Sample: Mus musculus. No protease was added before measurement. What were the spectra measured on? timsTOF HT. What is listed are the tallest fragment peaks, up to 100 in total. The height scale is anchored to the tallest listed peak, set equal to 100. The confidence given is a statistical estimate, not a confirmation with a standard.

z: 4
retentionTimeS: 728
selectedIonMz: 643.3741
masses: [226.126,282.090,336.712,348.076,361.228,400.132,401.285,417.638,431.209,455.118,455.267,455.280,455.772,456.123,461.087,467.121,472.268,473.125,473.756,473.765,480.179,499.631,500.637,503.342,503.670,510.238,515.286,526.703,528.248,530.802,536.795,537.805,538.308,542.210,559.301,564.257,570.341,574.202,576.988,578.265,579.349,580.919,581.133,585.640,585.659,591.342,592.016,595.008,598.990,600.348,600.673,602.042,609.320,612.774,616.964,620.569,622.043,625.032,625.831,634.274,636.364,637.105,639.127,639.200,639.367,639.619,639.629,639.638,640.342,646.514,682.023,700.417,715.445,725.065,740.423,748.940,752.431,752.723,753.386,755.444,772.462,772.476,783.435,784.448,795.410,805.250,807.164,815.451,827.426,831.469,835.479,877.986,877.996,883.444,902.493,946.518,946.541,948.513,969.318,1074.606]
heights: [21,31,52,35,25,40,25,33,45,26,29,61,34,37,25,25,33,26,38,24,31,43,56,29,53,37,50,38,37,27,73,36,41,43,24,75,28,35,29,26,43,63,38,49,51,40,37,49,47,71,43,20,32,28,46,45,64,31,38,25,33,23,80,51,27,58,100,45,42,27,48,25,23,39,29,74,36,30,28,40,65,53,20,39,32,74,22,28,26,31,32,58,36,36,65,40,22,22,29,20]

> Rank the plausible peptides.
KLRAADQYKPKAKYHGNVTLLR (99%)

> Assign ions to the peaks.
{"401.285": "y(3)", "715.445": "y(6)", "772.462": "y(7)", "455.267": "y(8)(2+)", "536.795": "y(9)(2+)", "636.364": "y(11)(2+)", "700.417": "y(12)(2+)", "748.940": "y(13)(2+)", "499.631": "y(13)(3+)", "639.367": "y(16)(3+)", "725.065": "y(19)(3+)", "783.435": "b(7)", "946.518": "b(8)", "473.756": "b(8)(2+)", "1074.606": "b(9)", "537.805": "b(9)(2+)", "831.469": "b(14)(2+)", "600.348": "b(15)(3+)", "755.444": "y(7)-NH3", "740.423": "y(13)-NH3(2+)", "639.127": "precursor-NH3(4+)", "455.772": "y(8)(2+)+i", "538.308": "b(9)(2+)+i"}

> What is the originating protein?
Fatty acid synthase (Fasn, P19096), residues 2419 to 2440.

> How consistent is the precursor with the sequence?
The calculated m/z equals 643.3724; accordingly, the error equals +2.6 ppm.

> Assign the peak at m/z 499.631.
m/z: 499.631 | Ion: y(13)(3+) | Description: the last 13 residues (PKAKYHGNVTLLR), charge 3+

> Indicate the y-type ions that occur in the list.
y3, y6, y7, y8, y9, y11, y12, y13, y16 and y19.